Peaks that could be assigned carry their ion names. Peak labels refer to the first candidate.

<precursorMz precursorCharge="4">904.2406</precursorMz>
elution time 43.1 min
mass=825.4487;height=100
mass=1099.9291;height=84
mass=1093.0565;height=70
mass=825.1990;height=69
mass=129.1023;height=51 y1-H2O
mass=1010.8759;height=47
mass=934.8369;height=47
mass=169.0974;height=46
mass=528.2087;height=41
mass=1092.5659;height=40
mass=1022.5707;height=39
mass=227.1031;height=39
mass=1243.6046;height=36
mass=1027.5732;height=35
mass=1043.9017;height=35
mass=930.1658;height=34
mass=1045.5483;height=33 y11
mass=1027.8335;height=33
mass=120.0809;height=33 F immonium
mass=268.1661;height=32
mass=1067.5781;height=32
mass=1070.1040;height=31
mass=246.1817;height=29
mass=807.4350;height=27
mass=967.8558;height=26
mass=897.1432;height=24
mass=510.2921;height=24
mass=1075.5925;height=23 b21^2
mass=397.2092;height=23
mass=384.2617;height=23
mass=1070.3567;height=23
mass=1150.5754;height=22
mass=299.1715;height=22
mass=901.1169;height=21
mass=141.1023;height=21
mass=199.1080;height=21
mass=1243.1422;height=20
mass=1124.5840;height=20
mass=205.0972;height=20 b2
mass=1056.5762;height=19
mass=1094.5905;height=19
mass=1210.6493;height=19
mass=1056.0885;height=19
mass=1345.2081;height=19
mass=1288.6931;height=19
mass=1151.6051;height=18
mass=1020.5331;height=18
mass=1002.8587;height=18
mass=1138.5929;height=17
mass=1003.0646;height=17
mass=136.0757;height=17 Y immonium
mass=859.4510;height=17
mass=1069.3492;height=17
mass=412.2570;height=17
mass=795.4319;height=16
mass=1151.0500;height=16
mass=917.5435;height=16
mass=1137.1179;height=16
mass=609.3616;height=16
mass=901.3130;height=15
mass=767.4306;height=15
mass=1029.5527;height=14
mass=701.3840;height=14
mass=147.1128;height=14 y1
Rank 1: FGIPAVELVLTNLHAGGKFGQGAYKYSGGLHGVGAK, 60%

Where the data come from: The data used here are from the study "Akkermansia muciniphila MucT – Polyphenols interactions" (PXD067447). Sampled organism(s): Akkermansia muciniphila ATCC BAA-835. The sample: strain: MucT (ATCC BAA-835); material: cells; medium: basal medium; treatment: vehicle control; time: 12 h. Digestion protease: trypsin. Measured on Orbitrap Exploris 480 (HCD).